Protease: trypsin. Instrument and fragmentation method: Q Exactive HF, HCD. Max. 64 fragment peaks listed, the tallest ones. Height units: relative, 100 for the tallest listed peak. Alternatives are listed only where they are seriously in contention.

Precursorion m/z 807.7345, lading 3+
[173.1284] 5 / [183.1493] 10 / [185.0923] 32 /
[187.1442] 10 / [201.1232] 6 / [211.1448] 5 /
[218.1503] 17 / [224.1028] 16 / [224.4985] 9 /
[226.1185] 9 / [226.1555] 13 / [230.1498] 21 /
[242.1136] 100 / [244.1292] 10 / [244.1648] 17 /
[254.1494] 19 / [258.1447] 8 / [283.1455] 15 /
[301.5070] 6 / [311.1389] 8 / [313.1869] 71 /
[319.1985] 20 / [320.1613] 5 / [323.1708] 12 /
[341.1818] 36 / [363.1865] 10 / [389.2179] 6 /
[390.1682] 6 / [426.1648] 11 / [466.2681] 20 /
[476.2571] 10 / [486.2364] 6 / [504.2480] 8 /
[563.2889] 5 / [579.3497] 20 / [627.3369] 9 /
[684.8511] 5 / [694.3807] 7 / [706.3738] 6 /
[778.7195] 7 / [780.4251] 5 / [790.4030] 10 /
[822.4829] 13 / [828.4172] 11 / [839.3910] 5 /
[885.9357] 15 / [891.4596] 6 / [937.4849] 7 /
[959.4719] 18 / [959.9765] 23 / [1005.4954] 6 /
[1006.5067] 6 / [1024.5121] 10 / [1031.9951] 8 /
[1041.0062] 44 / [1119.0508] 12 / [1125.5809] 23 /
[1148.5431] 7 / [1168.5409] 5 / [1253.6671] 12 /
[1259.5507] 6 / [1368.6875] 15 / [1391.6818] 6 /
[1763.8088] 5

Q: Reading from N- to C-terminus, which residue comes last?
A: K, lysine.

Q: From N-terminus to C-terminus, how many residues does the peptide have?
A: It has 22 residues.

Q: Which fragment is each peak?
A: b2 at 185.0923; y2-NH3 at 201.1232; y2 at 218.1503; b3-H2O at 224.1028; KT internal at 230.1498; b3 at 242.1136; DK internal at 244.1292; PGV internal at 254.1494; YF-CO internal at 283.1455; YF internal at 311.1389; a4 at 313.1869; y3 at 319.1985; GVY internal at 320.1613; b4-H2O at 323.1708; b4 at 341.1818; YFD internal at 426.1648; y4 at 466.2681; b5-H2O at 486.2364; b5 at 504.2480; y10^2 at 563.2889; y5 at 579.3497; y11^2 at 627.3369; y12^2 at 684.8511; y6 at 694.3807; y21^3 at 778.7195; y7 at 822.4829; y15^2 at 828.4172; y16^2 at 885.9357; y8 at 937.4849; y17^2 at 959.4719; y17^2 isotope at 959.9765; y9-H2O at 1006.5067; y9 at 1024.5121; y18-H2O^2 at 1031.9951; y18^2 at 1041.0062; y20^2 at 1119.0508; y10 at 1125.5809; y11 at 1253.6671; y12 at 1368.6875

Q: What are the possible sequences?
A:
* SPGVYFDSSIDKTSDKDIFTAK 99%